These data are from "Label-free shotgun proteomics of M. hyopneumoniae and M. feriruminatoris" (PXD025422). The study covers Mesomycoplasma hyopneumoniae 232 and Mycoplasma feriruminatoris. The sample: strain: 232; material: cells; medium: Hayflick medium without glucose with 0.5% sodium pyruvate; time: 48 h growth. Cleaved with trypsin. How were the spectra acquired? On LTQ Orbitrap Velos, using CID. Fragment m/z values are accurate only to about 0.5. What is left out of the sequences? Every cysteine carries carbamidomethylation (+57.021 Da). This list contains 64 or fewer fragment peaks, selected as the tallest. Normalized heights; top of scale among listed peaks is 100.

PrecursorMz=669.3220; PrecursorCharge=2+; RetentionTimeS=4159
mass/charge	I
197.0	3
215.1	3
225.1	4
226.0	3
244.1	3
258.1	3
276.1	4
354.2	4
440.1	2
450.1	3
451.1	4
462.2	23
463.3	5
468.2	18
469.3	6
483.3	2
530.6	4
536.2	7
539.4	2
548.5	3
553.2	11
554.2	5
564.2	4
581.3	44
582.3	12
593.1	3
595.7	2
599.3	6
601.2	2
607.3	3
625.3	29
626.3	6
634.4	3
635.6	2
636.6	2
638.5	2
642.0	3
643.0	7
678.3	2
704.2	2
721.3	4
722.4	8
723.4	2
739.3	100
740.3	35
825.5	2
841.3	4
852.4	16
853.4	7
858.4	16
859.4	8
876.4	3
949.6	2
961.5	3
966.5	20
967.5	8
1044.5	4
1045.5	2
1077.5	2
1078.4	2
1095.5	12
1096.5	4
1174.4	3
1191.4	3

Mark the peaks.
739.3 (y5), 581.3 (b5-H2O), 740.3 (y5 isotope), 625.3 (y4), 462.2 (y3), 966.5 (y7), 468.2 (b4-H2O), 852.4 (y6), 858.4 (b7-H2O), 1095.5 (y8), 582.3 (b5-H2O isotope), 722.4 (y5-NH3), 967.5 (y7 isotope), 853.4 (y6 isotope), 626.3 (y4 isotope), 599.3 (b5), 463.3 (y3 isotope), 276.1 (y2), 721.3 (y5-H2O), 1096.5 (y8 isotope), 354.2 (b3-H2O), 1044.5 (b8-H2O), 225.1 (b2-H2O), 607.3 (y4-H2O), 258.1 (y2-H2O), 876.4 (b7), 215.1 (a2), 1174.4 (b9-NH3), 1078.4 (y8-NH3), 1077.5 (y8-H2O), 723.4 (y5-NH3 isotope)

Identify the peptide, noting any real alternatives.
ELENINYWEK (almost certain, 99%)

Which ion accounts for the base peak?
m/z 739.3 is identified as y5, representing the last 5 residues (NYWEK), charge 1+.

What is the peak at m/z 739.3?
At m/z 739.3 the ion is y5, which denotes the last 5 residues (NYWEK), charge 1+.

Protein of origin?
ABC3 transporter permease C-terminal domain-containing protein (mhp452, Q600K3, Mesomycoplasma hyopneumoniae), residues 358 to 367.

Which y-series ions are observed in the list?
y2, y3, y4, y5, y6, y7 and y8.